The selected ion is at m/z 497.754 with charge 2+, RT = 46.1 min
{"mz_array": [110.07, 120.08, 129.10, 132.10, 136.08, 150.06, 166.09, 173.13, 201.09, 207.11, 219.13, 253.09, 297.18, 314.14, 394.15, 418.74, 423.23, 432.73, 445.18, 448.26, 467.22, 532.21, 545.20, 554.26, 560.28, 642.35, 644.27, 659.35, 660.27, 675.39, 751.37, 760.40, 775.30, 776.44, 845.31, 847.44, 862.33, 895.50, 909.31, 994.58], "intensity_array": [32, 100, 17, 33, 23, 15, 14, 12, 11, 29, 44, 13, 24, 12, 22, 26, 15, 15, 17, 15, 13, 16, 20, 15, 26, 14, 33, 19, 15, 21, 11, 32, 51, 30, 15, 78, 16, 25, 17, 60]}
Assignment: FSTVHEKF
Reliability: secure, 99%
Calculated mass: 993.4920 Da
Cleavages seen: 6 of 7
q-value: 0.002
Organism: Homo sapiens
Precursor neutral mass: 993.493 Da
Peak annotations:
immonium H 110.07
immonium F 120.08
y1+ 166.09
a2+ 207.11
y3+ 423.23
int TVHE 467.22
y4+ 560.28
y5+ 659.35
y6+ 760.40
y7+ 847.44
Likely also present: MPTDSQDSL, charge 2, m/z 497.21; its peaks: y1+ 132.10, y2+ 219.13, b4+ 445.18, b5+ 532.21, b6+ 660.27, b7+ 775.30, b8+ 862.33

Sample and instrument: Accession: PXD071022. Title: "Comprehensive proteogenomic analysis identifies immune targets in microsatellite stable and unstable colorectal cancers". Source organism: Homo sapiens. Experimental condition: material: primary tumor tissue (large intestine); clinical group: colorectal adenocarcinoma; extract: HLA class I peptides (W6/32 immunoprecipitation). Take into account that no protease digestion was applied to these peptides. The data come from Orbitrap Ascend.